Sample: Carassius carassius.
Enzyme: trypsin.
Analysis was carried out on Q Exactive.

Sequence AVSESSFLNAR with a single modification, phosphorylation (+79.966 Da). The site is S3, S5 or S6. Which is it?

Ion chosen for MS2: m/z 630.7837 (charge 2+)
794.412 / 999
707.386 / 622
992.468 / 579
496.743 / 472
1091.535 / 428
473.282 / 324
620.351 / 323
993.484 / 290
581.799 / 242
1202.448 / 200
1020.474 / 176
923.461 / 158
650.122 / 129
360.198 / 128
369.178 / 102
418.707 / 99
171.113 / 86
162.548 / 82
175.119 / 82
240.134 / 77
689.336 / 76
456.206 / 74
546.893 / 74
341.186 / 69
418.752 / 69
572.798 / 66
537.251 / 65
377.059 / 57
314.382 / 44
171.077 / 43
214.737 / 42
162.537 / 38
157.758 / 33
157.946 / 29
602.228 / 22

With the modification at S3, the peptide reads AVS(ph)ESSFLNAR. The evidence from y7 at 794.412 and y8 at 923.461 fits S3 and not S5. Ion evidence (y6 at 707.386, y7 at 794.412 and y8 at 923.461) fits S3, not S6.

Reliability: secure, 99%
Peak annotations: 171.113 is b2, 175.119 is y1, 240.134 is b3-H3PO4, 360.198 is y3, 369.178 is b4-H3PO4, 456.206 is b5-H3PO4, 473.282 is y4, 496.743 is y9-H3PO4(2+), 581.799 is parent-H3PO4(2+), 620.351 is y5, 707.386 is y6, 794.412 is y7, 923.461 is y8, 992.468 is y9-H3PO4, 1091.535 is y10-H3PO4